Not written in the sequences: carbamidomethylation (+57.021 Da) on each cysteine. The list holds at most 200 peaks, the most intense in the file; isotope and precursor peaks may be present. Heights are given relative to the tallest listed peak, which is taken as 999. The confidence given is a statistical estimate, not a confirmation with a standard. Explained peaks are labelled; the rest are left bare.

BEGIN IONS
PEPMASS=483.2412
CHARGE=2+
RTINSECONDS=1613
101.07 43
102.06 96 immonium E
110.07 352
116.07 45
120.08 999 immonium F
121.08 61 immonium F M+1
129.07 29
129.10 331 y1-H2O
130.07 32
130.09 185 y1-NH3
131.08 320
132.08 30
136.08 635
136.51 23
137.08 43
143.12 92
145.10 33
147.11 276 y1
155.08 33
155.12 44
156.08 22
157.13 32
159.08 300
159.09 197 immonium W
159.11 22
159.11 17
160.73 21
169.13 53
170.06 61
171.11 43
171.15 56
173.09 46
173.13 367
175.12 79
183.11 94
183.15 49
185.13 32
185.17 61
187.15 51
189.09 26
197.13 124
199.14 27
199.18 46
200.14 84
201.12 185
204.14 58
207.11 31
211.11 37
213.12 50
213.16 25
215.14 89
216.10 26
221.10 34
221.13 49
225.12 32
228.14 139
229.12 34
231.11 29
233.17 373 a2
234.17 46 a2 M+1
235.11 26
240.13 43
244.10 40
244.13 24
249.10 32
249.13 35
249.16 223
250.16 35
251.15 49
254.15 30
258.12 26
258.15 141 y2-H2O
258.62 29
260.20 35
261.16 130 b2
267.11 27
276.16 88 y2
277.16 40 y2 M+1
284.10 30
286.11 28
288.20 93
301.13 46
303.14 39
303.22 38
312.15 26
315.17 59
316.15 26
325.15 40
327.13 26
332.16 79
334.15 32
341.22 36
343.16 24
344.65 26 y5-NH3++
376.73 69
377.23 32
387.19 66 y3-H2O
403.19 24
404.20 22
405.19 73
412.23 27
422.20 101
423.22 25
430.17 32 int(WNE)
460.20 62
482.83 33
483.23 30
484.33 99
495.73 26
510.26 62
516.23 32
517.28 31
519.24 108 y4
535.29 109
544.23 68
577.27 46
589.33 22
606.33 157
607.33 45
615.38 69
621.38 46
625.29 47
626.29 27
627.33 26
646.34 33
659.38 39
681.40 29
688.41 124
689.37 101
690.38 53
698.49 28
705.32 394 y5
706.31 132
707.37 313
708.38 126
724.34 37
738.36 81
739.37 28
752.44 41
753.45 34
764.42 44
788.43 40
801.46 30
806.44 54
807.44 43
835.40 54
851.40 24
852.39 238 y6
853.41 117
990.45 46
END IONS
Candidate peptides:
1. LFWNEEK, probability 75%

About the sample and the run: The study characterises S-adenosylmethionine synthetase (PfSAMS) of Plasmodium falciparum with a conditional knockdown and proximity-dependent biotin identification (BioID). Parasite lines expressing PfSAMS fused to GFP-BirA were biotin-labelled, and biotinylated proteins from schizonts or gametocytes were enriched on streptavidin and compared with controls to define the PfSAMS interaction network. Peptides were generated by digestion with trypsin. Fragmentation mode: HCD.